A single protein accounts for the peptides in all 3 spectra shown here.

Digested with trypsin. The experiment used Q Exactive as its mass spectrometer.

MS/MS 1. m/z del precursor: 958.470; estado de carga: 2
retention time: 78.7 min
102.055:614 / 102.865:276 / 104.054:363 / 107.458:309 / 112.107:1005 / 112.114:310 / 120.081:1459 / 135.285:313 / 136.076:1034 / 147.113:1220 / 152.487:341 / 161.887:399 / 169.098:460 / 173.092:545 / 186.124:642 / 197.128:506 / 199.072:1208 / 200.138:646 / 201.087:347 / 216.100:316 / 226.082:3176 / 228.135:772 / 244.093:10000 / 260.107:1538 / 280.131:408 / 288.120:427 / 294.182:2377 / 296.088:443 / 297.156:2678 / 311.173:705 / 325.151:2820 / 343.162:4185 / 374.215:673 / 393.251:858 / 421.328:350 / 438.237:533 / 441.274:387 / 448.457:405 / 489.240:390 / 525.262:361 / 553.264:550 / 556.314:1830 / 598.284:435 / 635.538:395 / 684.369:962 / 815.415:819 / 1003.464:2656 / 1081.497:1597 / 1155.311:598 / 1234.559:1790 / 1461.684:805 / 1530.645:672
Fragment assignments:
mz,ion
147.113,y1 +K
294.182,y2 +F
393.251,y3 +V
556.314,y4 +Y
684.369,y5 +Q
815.415,y6 +M
1003.464,y8 +GM
244.093,b2 +EN
343.162,b3 +V
226.082,b2-18
325.151,b3-18
438.237,b4-18
553.264,b5-17
102.055,a1
216.100,a2
200.138,int. LN-28
228.135,int. LN
260.107,int. MQ
288.120,int. TEG
104.054,immonium M
120.081,immonium F
136.076,immonium Y
Peptide: ENVLNLTEGMMQYVFK
ID confidence: firm
Alternatives: none found

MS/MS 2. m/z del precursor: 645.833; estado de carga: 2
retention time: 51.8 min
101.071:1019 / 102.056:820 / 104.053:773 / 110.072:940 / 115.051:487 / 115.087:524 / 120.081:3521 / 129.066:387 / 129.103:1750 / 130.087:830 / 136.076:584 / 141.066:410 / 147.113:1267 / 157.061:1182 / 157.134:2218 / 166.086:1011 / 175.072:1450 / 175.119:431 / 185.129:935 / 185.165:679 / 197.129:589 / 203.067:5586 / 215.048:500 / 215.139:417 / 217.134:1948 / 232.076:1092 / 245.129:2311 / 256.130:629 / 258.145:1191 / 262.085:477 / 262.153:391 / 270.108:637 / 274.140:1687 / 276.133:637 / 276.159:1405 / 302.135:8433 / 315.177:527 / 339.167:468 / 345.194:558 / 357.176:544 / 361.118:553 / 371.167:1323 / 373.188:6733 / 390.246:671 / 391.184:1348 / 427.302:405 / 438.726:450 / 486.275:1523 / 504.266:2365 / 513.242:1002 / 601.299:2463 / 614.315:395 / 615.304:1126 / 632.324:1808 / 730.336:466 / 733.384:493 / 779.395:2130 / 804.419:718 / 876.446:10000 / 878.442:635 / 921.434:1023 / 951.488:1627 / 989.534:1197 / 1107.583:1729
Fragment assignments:
mz,ion
147.113,y1 +K
276.159,y2 +E
391.184,y3 +D
504.266,y4 +I
632.324,y5 +Q
779.395,y6 +F
876.446,y7 +P
438.726,y7^2
989.534,y8 +L
203.067,b2 +SD
302.135,b3 +V
129.103,y1-18
130.087,y1-17
258.145,y2-18
614.315,y5-18
615.304,y5-17
175.072,a2
274.140,a3
217.134,int. PF-28
245.129,int. PF
276.133,int. FQ
357.176,int. QID
373.188,int. PFQ
486.275,int. LPFQ
601.299,int. PFQID
730.336,int. PFQIDE
101.071,immonium Q
102.056,immonium E
120.081,immonium F
Peptide: SDVLPFQIDEK
ID confidence: firm
Alternatives: none found
Probable second peptide in the scan: AC(cam)EIANAVGVFAEVDKSR, 3+, precursor 645.99. Ions: y1 175.119, b2 232.076, y2 262.153, b3 361.118, y3 390.246, y6 733.384, y7 804.419, y8 951.488, y10 1107.583

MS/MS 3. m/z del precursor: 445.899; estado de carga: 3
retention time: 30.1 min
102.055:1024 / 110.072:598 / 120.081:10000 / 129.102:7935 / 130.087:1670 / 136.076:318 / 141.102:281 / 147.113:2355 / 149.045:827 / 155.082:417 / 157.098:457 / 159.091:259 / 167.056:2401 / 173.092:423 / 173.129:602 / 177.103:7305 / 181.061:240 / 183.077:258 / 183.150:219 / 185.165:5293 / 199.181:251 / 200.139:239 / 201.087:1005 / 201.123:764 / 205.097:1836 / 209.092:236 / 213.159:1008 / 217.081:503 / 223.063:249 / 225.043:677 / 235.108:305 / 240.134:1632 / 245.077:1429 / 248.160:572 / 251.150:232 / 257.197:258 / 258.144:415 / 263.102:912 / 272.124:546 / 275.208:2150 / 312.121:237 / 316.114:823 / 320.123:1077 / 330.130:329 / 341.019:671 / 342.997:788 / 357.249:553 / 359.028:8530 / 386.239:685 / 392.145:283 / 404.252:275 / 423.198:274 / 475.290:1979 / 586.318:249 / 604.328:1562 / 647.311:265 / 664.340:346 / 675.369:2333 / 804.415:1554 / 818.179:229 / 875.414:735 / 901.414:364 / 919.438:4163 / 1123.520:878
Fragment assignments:
mz,ion
147.113,y1 +K
275.208,y2 +K
404.252,y3 +E
475.290,y4 +A
604.328,y5 +E
675.369,y6 +A
804.415,y7 +E
919.438,y8 +D
1123.520,y10 +GF
213.159,b2 +IV
129.102,y1-18
130.087,y1-17
257.197,y2-18
386.239,y3-18
586.318,y5-18
901.414,y8-18
185.165,a2
157.098,int. VG
173.092,int. EA-28
177.103,int. GF-28
183.077,int. EA-18
201.087,int. EA
205.097,int. GF
217.081,int. DE-28
235.108,int. FD-28
240.134,int. EK-18
245.077,int. DE
258.144,int. EK
263.102,int. FD
272.124,int. AEA
312.121,int. EAE-18
316.114,int. DEA
320.123,int. GFD
330.130,int. EAE
392.145,int. FDE
102.055,immonium E
120.081,immonium F
Peptide: IVGFDEAEAEKK
ID confidence: firm
Alternatives: none found

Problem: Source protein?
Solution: Aspartate--tRNA(Asp/Asn) ligase (aspS, S6A155, Treponema pedis).

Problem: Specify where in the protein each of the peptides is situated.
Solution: SDVLPFQIDEK (110-120), ENVLNLTEGMMQYVFK (249-264), IVGFDEAEAEKK (505-516).

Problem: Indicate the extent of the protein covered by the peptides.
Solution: Coverage by residue: 39 of 588 (7%).